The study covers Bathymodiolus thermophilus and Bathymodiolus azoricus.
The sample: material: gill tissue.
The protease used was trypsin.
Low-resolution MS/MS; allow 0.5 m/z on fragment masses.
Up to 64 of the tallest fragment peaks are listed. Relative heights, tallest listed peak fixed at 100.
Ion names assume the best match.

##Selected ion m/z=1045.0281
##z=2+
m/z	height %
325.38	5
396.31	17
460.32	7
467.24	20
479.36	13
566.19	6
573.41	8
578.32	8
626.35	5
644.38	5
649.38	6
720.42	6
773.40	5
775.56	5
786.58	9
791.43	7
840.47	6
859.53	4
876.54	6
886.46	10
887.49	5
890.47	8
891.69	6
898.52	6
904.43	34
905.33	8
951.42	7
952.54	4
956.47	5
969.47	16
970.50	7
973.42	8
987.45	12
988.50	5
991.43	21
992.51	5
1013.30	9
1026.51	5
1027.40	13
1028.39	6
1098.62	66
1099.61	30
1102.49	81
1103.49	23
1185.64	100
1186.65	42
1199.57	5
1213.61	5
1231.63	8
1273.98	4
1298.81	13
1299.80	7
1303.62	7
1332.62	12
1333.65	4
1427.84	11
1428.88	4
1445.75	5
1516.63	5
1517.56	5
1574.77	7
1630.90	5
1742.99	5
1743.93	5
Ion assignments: 460.32 (y4), 573.41 (y5), 644.38 (b6-H2O), 773.40 (b7-H2O), 786.58 (y8), 791.43 (b7), 876.54 (a8), 886.46 (b8-H2O), 904.43 (b8), 905.33 (b8 iso1), 973.42 (b9-H2O), 991.43 (b9), 992.51 (b9 iso1), 1098.62 (y11), 1099.61 (y11 iso1), 1185.64 (y12), 1186.65 (y12 iso1), 1298.81 (y13), 1299.80 (y13 iso1), 1303.62 (b12), 1332.62 (a13), 1427.84 (y14), 1428.88 (y14 iso1), 1516.63 (b15), 1517.56 (b15 iso1), 1574.77 (y15), 1742.99 (b17), 1743.93 (b17 iso1)
Suggested sequence: SGEQLM[Oxidation]EISPSQGGVILEAK (99%)
Modifications: oxidation on M6; Formula: C88H149N23O33S; Calculated mass: 2088.0409 Da; Mass error: +0.4 ppm; Matched intensity: 56%; Bond coverage: 9 of 19; Neutral mass: 2088.042 Da; Residues whose order the peaks leave open: S1-L5, P10-Q12, G13-V15, E18-K20